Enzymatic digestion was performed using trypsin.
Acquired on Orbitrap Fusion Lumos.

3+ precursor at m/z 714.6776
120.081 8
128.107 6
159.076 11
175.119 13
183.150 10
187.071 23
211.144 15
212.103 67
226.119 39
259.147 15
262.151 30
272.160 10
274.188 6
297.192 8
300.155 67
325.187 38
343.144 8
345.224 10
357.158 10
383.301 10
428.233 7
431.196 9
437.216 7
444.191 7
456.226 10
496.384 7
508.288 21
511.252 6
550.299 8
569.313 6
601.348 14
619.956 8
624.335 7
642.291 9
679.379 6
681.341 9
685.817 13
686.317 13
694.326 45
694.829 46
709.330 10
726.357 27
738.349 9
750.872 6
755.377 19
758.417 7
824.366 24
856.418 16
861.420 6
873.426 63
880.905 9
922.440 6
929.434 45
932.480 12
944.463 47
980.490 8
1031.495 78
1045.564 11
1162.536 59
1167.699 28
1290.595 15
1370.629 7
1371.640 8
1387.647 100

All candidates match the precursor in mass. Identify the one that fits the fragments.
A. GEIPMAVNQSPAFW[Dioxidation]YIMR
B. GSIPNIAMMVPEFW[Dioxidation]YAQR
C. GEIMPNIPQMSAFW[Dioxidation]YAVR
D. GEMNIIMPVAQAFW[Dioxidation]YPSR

Pick C, GEIMPNIPQMSAFW[Dioxidation]YAVR. Compare the matched b and y ions: 4 for A, 1 for B, 21 for C and 3 for D.

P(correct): 90%
Fragment annotation: 120.081 = imm(F), 159.076 = a2, 175.119 = y1, 183.150 = internal-IP-CO, 187.071 = b2, 211.144 = internal-IP, 212.103 = internal-PN, 226.119 = internal-PQ, 272.160 = a3, 274.188 = y2, 300.155 = b3, 325.187 = internal-PNI, 343.144 = internal-MPN, 345.224 = y3, 357.158 = internal-PQM, 431.196 = b4, 437.216 = y6^2, 444.191 = internal-PQMS, 456.226 = internal-IMPN, 508.288 = y4, 550.299 = internal-PNIPQ, 642.291 = b6, 681.341 = internal-PNIPQM, 685.817 = y11-NH3^2, 686.317 = y11-NH3^2 iso1, 694.326 = y11^2, 694.829 = y11^2 iso1, 709.330 = y5-NH3, 726.357 = y5, 738.349 = b7-NH3, 750.872 = y12^2, 755.377 = b7, 856.418 = y14^2, 873.426 = y6, 944.463 = y7, 980.490 = b9, 1031.495 = y8, 1162.536 = y9, 1290.595 = y10, 1370.629 = y11-NH3, 1371.640 = y11-NH3 iso1, 1387.647 = y11